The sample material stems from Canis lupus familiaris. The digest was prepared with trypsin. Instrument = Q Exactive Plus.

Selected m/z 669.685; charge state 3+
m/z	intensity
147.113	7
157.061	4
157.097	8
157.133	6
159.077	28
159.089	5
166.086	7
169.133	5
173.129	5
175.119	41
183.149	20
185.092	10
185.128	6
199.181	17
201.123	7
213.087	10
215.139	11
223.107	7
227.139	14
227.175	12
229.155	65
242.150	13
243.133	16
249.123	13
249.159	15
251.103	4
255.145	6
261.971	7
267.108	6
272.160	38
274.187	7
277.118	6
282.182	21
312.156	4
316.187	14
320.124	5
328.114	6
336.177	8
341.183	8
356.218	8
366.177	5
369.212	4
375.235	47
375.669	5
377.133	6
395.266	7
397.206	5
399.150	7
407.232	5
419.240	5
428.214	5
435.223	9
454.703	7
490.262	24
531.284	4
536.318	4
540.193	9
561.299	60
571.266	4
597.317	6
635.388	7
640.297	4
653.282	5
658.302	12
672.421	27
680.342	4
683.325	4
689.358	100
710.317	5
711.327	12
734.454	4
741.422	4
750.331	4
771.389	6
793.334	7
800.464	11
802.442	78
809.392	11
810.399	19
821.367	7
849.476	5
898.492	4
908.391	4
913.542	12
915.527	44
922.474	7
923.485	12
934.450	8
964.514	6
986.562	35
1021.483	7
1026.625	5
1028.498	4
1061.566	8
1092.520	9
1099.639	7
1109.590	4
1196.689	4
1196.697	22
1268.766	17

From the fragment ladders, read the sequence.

For precursor m/z 669.685 and charge 3+: neutral mass 2006.033 Da.

Stepping through the y ions from the C-terminus, beginning from water plus a proton (19.018):
y1 175.119: +156.101 = R
y2 274.187: +99.068 = V
y3 375.235: +101.048 = T
y4 490.262: +115.027 = D
y5 561.299: +71.037 = A
y6 689.358: +128.059 = Q
y7 802.442: +113.084 = L/I
y8 915.527: +113.085 = L/I
y9 986.562: +71.035 = A
y10 1099.639: +113.077 = L/I
y11 1196.697: +97.058 = P
Last y ion to MH+: 810.34 = unidentified residues

Here is the b series, read from the N-terminus and starting from a proton (1.007):
b2 159.077: +158.070 = a gap (could be A + S, or G + T, in either order)
b3 272.160: +113.083 = L/I
b4 435.223: +163.063 = Y
b? 908.391: +473.168 = unidentified residues
b? 1021.483: +113.092 = L/I
b? 1092.520: +71.037 = A

From b 435.223, y 1196.697 and the neutral mass: 376.13 = unidentified residues

Result: <gap 158.070>LY<gap 376.13>PLALLQADTVR, incomplete where a mass is shown. I and L are not distinguished.

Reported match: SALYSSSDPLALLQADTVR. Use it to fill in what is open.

The gap of 158.070 is SA, calculated 158.069.
The gap of 376.13 is SSSD, calculated 376.123.
The peptide's calculated mass is 2006.032 Da.

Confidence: high
Assignments:
AL-CO internal: 157.133
b2: 159.077
TV-CO internal: 173.129
y1: 175.119
DP-CO internal: 185.092
AL internal: 185.128
LL-CO internal: 199.181
TV internal: 201.123
DP internal: 213.087
YS-CO internal: 223.107
LL internal: 227.175
LQ internal: 242.150
YS internal: 251.103
b3: 272.160
y2: 274.187
PLA internal: 282.182
y6-H2O^2: 336.177
y3: 375.235
SSSD internal: 377.133
PLAL internal: 395.266
DPLA internal: 397.206
a4: 407.232
LQAD internal: 428.214
b4: 435.223
y4: 490.262
y5: 561.299
y6: 689.358
b8-H2O: 793.334
y7: 802.442
y8-NH3: 898.492
b9: 908.391
y8: 915.527
y9: 986.562
b10: 1021.483
b11: 1092.520
y10: 1099.639
y11: 1196.697